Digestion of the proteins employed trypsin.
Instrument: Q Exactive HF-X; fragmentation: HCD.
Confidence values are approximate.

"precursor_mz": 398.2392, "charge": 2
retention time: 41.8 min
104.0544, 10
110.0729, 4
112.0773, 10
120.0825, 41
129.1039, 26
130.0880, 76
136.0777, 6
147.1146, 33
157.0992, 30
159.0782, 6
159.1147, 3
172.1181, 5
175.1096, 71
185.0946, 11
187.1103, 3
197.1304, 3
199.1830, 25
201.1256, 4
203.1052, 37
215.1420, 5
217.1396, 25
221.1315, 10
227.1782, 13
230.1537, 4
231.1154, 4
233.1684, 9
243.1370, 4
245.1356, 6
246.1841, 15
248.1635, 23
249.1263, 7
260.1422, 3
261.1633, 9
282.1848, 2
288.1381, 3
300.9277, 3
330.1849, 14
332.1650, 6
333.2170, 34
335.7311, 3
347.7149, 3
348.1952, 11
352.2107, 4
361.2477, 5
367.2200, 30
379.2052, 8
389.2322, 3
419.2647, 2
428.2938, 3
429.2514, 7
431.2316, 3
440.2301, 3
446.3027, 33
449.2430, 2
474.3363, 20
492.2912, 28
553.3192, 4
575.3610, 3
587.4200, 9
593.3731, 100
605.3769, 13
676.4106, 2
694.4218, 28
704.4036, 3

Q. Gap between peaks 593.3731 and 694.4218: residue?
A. Measured gap 101.0487 versus residue mass 101.0477: a match to threonine (T).

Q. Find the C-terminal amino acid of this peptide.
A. Lysine, K.

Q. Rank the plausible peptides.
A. TTFLSVK
Conf.: 0.99

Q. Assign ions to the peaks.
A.
147.1146  y1
246.1841  y2
333.2170  y3
446.3027  y4
593.3731  y5
694.4218  y6
347.7149  y6^2
203.1052  b2
129.1039  y1-H2O
130.0880  y1-NH3
428.2938  y4-H2O
215.1420  y4-NH3^2
575.3610  y5-H2O
676.4106  y6-H2O
185.0946  b2-H2O
332.1650  b3-H2O
175.1096  a2
389.2322  precursor-H2O^2
159.1147  int. SV-CO
187.1103  int. SV
201.1256  int. LS
221.1315  int. TF-CO
231.1154  int. TF-H2O
233.1684  int. FL-CO
249.1263  int. TF
261.1633  int. FL
330.1849  int. FLS-H2O
348.1952  int. FLS
449.2430  int. TFLS
120.0825  imm F

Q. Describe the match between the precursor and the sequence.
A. The calculated m/z comes out at 398.2342, for an error of +12.6 ppm.

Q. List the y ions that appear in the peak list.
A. y1, y2, y3, y4, y5 and y6.